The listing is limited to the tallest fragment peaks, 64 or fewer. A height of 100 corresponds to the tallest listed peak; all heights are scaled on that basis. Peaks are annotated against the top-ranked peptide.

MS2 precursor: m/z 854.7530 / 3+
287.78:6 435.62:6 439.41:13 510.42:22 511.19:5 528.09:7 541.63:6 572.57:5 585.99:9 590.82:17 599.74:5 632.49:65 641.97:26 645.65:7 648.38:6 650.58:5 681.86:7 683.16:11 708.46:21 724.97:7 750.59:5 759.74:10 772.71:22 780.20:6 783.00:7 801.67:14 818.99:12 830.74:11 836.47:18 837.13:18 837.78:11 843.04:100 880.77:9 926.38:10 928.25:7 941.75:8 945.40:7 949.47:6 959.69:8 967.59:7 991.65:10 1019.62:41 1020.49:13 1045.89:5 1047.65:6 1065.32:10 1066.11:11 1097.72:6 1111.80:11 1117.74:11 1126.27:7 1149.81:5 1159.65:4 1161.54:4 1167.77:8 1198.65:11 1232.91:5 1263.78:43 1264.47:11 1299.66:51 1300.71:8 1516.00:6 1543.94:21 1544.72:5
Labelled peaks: {"y8²⁺": 510.42, "b9²⁺": 528.09, "b11-H2O²⁺": 590.82, "b11²⁺": 599.74, "y10²⁺": 632.49, "b12²⁺": 650.58, "y11²⁺": 683.16, "y19³⁺": 708.46, "b14²⁺": 772.71, "y17²⁺": 926.38, "b17²⁺": 959.69, "y8": 1019.62, "y8 iso1": 1020.49, "y20²⁺": 1126.27, "b11": 1198.65, "y10": 1263.78, "b12": 1299.66, "b12 iso1": 1300.71, "b14": 1543.94}
Peptide: [+26.0157]-VWEDRPSSAGSTPFPYNPLIM[+15.9949]R (long shot)

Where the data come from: The sample is from Homo sapiens. Sample conditions: strain: MCF-7; material: cells; extract: immunoprecipitate, in-gel trypsin digest. Enzyme: trypsin. Fragment m/z values are accurate only to about 0.5.